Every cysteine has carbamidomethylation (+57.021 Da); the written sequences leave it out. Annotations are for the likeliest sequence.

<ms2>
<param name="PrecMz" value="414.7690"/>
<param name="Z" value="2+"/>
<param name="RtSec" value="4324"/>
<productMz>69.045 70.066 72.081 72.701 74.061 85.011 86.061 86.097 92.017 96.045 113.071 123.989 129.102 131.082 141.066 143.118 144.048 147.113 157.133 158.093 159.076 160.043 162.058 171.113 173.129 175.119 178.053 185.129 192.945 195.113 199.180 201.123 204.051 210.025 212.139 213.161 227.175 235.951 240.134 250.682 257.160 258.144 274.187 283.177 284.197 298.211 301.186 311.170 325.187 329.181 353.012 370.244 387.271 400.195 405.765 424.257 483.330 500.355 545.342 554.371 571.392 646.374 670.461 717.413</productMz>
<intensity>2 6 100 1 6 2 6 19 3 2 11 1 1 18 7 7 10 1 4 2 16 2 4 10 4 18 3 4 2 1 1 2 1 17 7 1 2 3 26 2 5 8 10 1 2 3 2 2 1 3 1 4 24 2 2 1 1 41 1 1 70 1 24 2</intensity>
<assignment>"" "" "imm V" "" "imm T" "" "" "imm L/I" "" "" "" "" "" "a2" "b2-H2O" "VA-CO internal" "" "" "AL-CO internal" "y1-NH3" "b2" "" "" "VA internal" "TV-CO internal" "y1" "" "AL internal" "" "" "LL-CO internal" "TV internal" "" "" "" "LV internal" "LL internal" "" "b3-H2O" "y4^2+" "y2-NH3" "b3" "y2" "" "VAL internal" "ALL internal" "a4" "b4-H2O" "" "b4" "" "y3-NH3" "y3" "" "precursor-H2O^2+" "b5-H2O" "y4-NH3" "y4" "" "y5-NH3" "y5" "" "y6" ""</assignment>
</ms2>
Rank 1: GTVALLVR
Posterior probability: 0.99
Monoisotopic mass: 827.5229 Da
Precursor mass error: +0.7 ppm
Matched intensity: 82%
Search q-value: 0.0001
Protein's organism: Drosophila melanogaster

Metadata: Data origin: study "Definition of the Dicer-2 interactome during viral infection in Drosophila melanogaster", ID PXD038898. The sample analysed here came from Drosophila melanogaster. Experimental condition: material: whole adult flies; extract: anti-GFP immunoprecipitate. The proteins underwent trypsin digestion. Instrument used: Q Exactive.